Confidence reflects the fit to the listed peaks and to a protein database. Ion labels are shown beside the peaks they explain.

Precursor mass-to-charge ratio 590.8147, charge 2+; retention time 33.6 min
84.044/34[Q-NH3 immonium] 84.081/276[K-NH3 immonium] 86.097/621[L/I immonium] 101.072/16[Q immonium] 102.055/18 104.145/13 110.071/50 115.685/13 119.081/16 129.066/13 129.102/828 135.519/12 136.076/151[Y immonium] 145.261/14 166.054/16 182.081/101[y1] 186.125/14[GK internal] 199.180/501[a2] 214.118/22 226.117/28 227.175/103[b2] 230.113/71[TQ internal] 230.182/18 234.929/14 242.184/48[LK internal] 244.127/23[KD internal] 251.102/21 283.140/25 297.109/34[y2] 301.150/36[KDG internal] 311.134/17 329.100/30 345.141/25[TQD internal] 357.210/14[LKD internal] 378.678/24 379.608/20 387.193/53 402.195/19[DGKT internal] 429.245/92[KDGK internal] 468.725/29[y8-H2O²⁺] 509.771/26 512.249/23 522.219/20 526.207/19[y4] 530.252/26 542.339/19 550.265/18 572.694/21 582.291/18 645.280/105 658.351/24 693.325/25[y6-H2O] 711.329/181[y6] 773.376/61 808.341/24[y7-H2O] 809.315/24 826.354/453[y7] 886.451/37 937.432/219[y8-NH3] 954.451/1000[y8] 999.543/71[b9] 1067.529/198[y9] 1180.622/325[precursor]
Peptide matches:
1. LLKDGKTQDY | 99%
Mods: none
Calculated mass: 1179.6136 Da
Error: +1.1 ppm
Bonds covered: 7 of 9
Protein's organism: Homo sapiens
Precursor neutral mass: 1179.615 Da
Order not fixed by the main ion series: G5-K6, T7-Q8

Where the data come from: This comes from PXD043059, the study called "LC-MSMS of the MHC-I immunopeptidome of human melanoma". Organism(s): Homo sapiens. Experimental condition: extract: MHC class I immunoprecipitated peptides. Measurement was carried out with no protease digestion. Acquisition was done on orbitrap.